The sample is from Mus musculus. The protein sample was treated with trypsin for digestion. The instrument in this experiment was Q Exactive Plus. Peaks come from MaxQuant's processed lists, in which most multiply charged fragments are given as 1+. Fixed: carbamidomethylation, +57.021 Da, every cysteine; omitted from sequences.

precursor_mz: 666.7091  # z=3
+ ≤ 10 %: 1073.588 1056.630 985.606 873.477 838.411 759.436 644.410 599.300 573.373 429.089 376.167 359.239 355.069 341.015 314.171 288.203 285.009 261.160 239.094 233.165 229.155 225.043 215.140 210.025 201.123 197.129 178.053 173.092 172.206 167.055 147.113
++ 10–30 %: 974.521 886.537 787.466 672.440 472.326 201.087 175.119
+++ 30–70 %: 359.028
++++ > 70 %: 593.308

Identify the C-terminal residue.
Arginine, written R.

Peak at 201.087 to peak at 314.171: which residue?
A residue mass of 113.084, that of leucine or isoleucine (L/I), matches the observed gap of 113.084.

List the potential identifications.
AELADVLTEAVVDSILAIR
Confidence: 0.99

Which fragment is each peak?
{"a2": 173.092, "y1": 175.119, "b2": 201.087, "y2": 288.203, "b3": 314.171, "y3": 359.239, "y4": 472.326, "b6": 599.300, "y6": 672.440, "y7": 787.466, "y8": 886.537, "y9": 985.606}

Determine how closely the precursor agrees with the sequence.
Referenced to the computed m/z of 666.7088, the error is +0.5 ppm.

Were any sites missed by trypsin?
There are none.

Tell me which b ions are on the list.
b2, b3 and b6.